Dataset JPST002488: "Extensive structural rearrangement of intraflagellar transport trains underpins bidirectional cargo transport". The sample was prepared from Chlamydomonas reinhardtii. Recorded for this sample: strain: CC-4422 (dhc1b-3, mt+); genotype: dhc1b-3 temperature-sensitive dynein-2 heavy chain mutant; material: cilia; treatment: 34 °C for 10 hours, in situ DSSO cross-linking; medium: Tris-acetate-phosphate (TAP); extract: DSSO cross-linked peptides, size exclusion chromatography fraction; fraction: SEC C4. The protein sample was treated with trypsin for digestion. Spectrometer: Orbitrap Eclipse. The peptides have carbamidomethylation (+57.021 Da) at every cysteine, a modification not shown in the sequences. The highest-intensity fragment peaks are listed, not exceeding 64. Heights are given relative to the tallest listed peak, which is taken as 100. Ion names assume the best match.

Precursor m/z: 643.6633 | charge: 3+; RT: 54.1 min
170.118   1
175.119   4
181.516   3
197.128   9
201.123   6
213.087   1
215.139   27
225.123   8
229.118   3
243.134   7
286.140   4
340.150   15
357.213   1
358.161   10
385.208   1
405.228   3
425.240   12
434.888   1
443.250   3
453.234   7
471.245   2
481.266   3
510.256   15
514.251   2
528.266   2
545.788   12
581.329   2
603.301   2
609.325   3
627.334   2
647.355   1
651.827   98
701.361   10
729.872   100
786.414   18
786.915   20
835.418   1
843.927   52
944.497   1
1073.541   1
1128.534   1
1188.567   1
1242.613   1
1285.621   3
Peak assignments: y1 +R = 175.119 | y3 +VM = 405.228 | y5 +LE = 647.355 | y8 2+ +TGR = 481.266 | y9 2+ +E = 545.788 | y10 2+ +D = 603.301 | y11 2+ +P = 651.827 | y12 2+ +V = 701.361 | y13 2+ +G = 729.872 | y14 2+ +I = 786.414 | y15 2+ +D = 843.927 | b2 +EI = 243.134 | b3 +D = 358.161 | b4 +I = 471.245 | b5 +G = 528.266 | b6 +V = 627.334 | y8-NH3 = 944.497 | y9-NH3 = 1073.541 | y10-NH3 = 1188.567 | y11-NH3 = 1285.621 | y15-NH3 2+ = 835.418 | b2-H2O = 225.123 | b3-H2O = 340.150 | b4-H2O = 453.234 | b5-H2O = 510.256 | b6-H2O = 609.325 | a2 = 215.139 | a4 = 443.250 | internal-VP = 197.128 | internal-ID-CO = 201.123 | internal-PD = 213.087 | internal-ID = 229.118 | internal-DIG = 286.140 | internal-DIGV = 385.208 | y14 2+ iso1 = 786.915
Best candidate: EIDIGVPDETGRLEVMR
Match confidence: 0.99
Also possible: none close
Modified residues: none
Error: +0.4 ppm
Intensity explained: 95%
Backbone bonds with an ion: 11 of 16
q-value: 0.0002
Organism: Chlamydomonas reinhardtii
Order not fixed by the main ion series: E1-I2, T10-R12, L13-E14, V15-M16